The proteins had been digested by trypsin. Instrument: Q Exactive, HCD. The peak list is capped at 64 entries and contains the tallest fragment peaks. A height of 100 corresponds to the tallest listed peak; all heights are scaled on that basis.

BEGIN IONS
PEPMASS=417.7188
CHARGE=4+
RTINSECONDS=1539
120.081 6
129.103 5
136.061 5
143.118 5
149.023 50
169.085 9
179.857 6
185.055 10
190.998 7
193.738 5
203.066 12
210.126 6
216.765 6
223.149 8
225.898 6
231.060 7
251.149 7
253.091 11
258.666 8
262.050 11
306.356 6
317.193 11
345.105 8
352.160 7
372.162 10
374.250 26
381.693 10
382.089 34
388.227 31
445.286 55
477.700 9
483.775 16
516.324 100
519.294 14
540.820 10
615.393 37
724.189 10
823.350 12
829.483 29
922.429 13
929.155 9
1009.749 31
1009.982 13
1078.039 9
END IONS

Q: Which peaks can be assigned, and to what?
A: {"374.250": "y3", "445.286": "y4", "223.149": "y4 2+", "516.324": "y5", "258.666": "y5 2+", "615.393": "y6", "829.483": "y8", "483.775": "y9 2+", "477.700": "b8 2+", "129.103": "y1-H2O", "203.066": "DD-CO internal", "231.060": "DD internal", "251.149": "LH internal", "253.091": "HD internal", "345.105": "DDN internal", "352.160": "HDV internal"}

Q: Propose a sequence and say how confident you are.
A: MDDNLLHDVVAAARK - confident

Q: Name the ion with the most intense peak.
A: Ion: y5. m/z: 516.324. Corresponds to the last 5 residues (AAARK), charge 1+.